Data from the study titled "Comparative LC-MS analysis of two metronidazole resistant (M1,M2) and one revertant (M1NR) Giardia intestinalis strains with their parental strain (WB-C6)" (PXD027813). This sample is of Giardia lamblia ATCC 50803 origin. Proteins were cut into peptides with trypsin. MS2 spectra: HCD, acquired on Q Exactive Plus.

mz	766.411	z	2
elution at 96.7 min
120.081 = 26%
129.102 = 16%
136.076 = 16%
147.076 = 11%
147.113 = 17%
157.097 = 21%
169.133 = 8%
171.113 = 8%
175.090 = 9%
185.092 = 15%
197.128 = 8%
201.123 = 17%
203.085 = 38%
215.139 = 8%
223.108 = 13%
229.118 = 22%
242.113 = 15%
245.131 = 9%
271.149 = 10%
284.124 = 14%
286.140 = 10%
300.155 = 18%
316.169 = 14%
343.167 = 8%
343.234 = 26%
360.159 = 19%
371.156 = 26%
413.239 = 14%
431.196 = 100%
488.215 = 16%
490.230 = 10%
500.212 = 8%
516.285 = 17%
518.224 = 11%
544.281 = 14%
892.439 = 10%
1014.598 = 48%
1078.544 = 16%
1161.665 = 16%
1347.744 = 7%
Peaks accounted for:
- y1 +K, 147.113
- y3 +PV, 343.234
- y9, 1014.598
- y10 +F, 1161.665
- b2 +SP, 185.092
- b3 +G, 242.113
- b4 +E, 371.156
- b5 +F, 518.224
- y1-H2O, 129.102
- b5-H2O, 500.212
- a2, 157.097
- a5, 490.230
- internal PGE, 284.124
- internal PGEF, 431.196
- imm. F, 120.081
Top hit: SPGEFPFLNSLPVK
Est. probability: 0.90
Modified residues: none
Bonds covered: 6 of 13
Taxon: Giardia intestinalis
Measured neutral mass: 1530.807 Da